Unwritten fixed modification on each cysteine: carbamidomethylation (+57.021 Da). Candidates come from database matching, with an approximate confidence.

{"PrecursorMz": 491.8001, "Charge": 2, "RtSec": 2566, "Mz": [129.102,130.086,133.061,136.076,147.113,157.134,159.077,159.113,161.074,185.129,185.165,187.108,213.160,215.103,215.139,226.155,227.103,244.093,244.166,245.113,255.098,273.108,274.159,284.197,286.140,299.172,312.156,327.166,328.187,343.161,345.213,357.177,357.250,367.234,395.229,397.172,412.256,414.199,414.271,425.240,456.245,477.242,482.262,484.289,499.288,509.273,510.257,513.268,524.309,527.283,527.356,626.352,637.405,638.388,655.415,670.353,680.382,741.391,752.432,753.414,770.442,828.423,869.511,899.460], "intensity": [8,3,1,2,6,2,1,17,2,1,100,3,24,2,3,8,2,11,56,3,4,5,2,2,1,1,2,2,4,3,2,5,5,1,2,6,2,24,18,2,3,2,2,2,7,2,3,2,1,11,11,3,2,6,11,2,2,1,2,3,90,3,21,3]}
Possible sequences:
* LVDQIGLPK 99%
PTMs: none
Matched intensity: 80%
From protein: Lactaldehyde dehydrogenase (aldA, A0AA86ALK8)
Protein positions: 201-209
Neutral mass: 981.586 Da
Order not fixed by the main ion series: none
Peak identities:
* 129.102 = y1-H2O+
* 130.086 = y1-NH3+
* 147.113 = y1+
* 185.165 = a2+
* 187.108 = internal-VD-CO
* 213.160 = b2+
* 215.103 = internal-VD
* 226.155 = y2-H2O+
* 244.093 = internal-DQ
* 244.166 = y2+
* 284.197 = internal-IGL
* 299.172 = internal-QIG
* 328.187 = b3+
* 343.161 = internal-VDQ
* 357.177 = internal-DQI
* 357.250 = y3+
* 412.256 = internal-QIGL
* 414.199 = internal-DQIG
* 414.271 = y4+
* 456.245 = b4+
* 527.356 = y5+
* 626.352 = b6+
* 638.388 = y6-NH3+
* 655.415 = y6+
* 752.432 = y7-H2O+
* 753.414 = y7-NH3+
* 770.442 = y7+
* 869.511 = y8+

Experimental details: The study's record names Sulfurospirillum multivorans and Sulfurospirillum cavolei NBRC 109482. Digestion was done with trypsin. Mass spectrometer Orbitrap Fusion, fragmentation HCD.